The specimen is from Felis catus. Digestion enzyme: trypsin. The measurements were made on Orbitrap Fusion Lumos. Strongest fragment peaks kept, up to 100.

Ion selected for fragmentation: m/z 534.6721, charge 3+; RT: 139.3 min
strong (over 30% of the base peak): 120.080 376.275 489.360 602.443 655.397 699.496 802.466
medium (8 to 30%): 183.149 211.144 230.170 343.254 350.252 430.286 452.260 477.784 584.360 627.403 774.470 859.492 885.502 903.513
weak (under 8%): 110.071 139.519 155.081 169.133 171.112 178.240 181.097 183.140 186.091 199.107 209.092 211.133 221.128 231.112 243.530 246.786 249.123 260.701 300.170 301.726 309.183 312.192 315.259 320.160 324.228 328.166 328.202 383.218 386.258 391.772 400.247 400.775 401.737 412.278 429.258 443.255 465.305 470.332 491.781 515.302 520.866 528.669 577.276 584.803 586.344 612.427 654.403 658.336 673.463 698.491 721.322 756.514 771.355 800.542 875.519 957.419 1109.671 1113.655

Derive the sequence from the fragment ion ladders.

The precursor at m/z 534.6721, charge 3+, has a neutral mass of 1600.994 Da.

Stepping through the y ions from the C-terminus, beginning from water plus a proton (19.018):
y1 376.275: +357.257 = K(+229.16)
y2 489.360: +113.085 = L/I
y3 602.443: +113.083 = L/I
y4 699.496: +97.053 = P
y5 800.542: +101.046 = T
MH+ minus the last y ion: 801.46 = a gap (residues unknown)

b series, read from the N-terminus, starting from a proton (1.007):
b1 343.254: +342.247 = L/I with the terminal +229.16
b2 430.286: +87.032 = S
b4 584.360: +154.074 = a gap that could be G + P
b5 655.397: +71.037 = A
b6 802.466: +147.069 = F
b7 903.513: +101.047 = T
b9 1113.655: +210.142 = a gap that could be L/I + P
From: last b ion; to: whole peptide (MH+ - H2O); difference: 470.34 = a gap that could be K(+229.16) + L/I

Together the steps give (tmt)-LS(154.074 Da)AFTPLLK(tmt), with each open stretch written as its mass. L is written for L/I.

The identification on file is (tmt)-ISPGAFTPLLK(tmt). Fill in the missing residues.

The gap of 154.074 is PG, calculated 154.074.
Peptide mass: 1600.996 Da (calculated).

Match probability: 0.99
Interpreted peaks:
* 376.275 = y1
* 489.360 = y2
* 602.443 = y3
* 301.726 = y3²⁺
* 699.496 = y4
* 350.252 = y4²⁺
* 800.542 = y5
* 400.775 = y5²⁺
* 343.254 = b1
* 430.286 = b2
* 584.360 = b4
* 655.397 = b5
* 802.466 = b6
* 903.513 = b7
* 1113.655 = b9
* 391.772 = y5-H2O²⁺
* 465.305 = y6-H2O²⁺
* 412.278 = b2-H2O
* 885.502 = b7-H2O
* 315.259 = a1
* 627.403 = a5
* 774.470 = a6
* 875.519 = a7
* 528.669 = p-H2O³⁺
* 155.081 = internal PG
* 171.112 = internal TP-CO
* 181.097 = internal TP-H2O
* 183.149 = internal PL-CO
* 199.107 = internal TP
* 211.144 = internal PL
* 221.128 = internal FT-CO
* 231.112 = internal FT-H2O
* 249.123 = internal FT
* 312.192 = internal TPL
* 320.160 = internal AFT
* 324.228 = internal PLL
* 120.080 = imm F
* 230.170 = tag ion